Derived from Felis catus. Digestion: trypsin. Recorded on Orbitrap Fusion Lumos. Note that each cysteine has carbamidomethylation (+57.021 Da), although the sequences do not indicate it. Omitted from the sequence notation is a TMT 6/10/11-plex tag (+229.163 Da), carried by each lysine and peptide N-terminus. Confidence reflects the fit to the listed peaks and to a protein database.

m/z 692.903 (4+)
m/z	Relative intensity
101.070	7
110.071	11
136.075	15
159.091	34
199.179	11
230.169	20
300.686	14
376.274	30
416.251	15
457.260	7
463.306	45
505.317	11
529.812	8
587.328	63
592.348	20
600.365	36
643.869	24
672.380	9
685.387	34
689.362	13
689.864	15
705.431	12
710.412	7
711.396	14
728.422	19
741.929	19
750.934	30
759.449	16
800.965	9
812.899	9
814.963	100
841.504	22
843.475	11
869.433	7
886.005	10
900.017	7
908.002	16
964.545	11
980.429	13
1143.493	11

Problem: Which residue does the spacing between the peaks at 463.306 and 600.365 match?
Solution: Peak-to-peak difference 137.059; matches histidine (H), residue mass 137.059.

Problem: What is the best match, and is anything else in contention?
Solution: EKDNIDITLQWLIQHSK, 0.99

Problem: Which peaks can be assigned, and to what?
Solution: immonium Q at 101.070, immonium H at 110.071, immonium W at 159.091, intact tag at 230.169, y3++ at 300.686, y1+ at 376.274, b3++ at 416.251, y2+ at 463.306, b5++ at 529.812, b6++ at 587.328, y3+ at 600.365, b7++ at 643.869, b8-H2O++ at 685.387, y4-H2O+ at 710.412, y4-NH3+ at 711.396, y4+ at 728.422, y10++ at 741.929, b9++ at 750.934, b10++ at 814.963, y5+ at 841.504, b11++ at 908.002, b12++ at 964.545